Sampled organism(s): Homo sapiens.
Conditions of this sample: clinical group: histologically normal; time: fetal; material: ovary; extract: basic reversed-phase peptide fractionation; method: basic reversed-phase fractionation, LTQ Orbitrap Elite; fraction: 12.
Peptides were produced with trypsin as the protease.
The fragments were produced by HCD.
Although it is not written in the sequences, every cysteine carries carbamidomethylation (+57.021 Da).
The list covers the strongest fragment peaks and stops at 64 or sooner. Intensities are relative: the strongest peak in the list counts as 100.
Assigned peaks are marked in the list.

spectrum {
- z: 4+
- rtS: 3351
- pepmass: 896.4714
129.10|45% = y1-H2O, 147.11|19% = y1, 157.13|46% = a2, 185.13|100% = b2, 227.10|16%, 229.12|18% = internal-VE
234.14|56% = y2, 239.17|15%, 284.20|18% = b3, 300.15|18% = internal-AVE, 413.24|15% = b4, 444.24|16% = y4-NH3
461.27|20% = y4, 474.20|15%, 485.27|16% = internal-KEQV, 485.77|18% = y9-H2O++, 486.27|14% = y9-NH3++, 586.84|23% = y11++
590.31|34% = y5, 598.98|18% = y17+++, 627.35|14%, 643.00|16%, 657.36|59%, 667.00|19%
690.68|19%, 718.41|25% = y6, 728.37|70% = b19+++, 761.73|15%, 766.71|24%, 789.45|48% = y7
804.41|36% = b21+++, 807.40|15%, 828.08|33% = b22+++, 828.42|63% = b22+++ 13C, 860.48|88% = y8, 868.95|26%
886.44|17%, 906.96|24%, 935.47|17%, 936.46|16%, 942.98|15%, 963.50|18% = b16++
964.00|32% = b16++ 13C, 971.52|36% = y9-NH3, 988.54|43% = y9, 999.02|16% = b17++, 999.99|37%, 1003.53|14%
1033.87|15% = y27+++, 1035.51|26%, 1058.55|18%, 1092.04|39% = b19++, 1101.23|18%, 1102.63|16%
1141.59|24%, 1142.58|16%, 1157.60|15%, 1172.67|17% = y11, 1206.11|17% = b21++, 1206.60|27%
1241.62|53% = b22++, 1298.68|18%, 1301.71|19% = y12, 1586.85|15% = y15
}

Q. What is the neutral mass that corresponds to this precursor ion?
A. 3581.856 Da, where the mass equals 4 times (m/z − 1.00728).

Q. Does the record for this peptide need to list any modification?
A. No reportable modification.

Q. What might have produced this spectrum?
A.
- IAVEAQNKYERELMLHAADVEALQAAKEQVSK - 0.99

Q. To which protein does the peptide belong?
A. Nucleoprotein TPR (TPR, P12270), residues 1074 to 1105.